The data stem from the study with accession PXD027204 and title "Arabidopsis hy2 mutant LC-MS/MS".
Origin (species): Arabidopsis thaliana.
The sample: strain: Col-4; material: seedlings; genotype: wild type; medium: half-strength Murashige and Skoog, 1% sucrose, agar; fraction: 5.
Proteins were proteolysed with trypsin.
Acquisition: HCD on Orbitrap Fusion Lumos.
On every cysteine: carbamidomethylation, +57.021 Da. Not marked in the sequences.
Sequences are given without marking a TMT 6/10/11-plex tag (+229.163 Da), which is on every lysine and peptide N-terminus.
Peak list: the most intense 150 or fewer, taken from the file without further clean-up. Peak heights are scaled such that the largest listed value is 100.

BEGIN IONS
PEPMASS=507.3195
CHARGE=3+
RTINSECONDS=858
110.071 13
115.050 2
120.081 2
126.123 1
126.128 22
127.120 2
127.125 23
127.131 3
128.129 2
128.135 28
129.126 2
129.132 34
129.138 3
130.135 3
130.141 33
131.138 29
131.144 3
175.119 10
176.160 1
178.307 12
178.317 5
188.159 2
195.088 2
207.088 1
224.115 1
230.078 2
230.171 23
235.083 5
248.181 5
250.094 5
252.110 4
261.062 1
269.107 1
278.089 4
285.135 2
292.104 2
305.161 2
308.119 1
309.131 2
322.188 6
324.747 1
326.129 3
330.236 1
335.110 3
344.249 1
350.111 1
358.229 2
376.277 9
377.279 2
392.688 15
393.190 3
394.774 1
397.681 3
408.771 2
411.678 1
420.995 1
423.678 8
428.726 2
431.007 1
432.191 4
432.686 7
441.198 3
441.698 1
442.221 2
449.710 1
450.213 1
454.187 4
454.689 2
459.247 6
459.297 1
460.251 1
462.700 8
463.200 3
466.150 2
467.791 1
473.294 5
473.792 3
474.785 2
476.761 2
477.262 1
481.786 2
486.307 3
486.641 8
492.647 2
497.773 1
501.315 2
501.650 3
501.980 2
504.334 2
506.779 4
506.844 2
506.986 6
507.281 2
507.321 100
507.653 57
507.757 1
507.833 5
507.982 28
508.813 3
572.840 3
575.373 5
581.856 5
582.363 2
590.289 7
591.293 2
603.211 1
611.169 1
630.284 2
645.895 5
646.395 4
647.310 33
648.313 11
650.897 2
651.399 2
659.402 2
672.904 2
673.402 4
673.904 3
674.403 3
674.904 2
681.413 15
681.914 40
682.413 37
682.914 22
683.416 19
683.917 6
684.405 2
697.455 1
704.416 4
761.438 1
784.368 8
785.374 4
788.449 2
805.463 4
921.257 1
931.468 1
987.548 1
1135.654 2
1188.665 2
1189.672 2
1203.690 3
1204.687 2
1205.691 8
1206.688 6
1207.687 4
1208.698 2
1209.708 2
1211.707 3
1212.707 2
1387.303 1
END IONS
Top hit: QKTEAQK
Certainty: 0.90
Formula: C58[13C]12H121N14[15N]3O19 | Mass error: +1.9 ppm | Matched intensity: 43% | Order not shown by the fragments: none
Annotation: precursor+++ (507.321), precursor+++ isotope (507.653), tag reporter (129.132), tag reporter (130.141), tag reporter (131.138), tag reporter (128.135), tag reporter (127.125), tag ion (230.171), tag reporter (126.128), y1 (376.277), b4++ (473.294), y3 (575.373), y4 (704.416), y5 (805.463), b6++ (572.840), tag reporter (130.135), precursor-H2O+++ isotope (501.650), tag reporter (129.138), tag reporter (127.131), b4++ isotope (473.792), tag reporter (131.144), tag reporter (128.129), y2 (504.334), precursor-H2O+++ (501.315), y1 isotope (377.279), b1 (358.229), b3++ (408.771), tag reporter (129.126), tag reporter (127.120), precursor-H2O+++ 2nd isotope (501.980), tag reporter (126.123), a1 (330.236)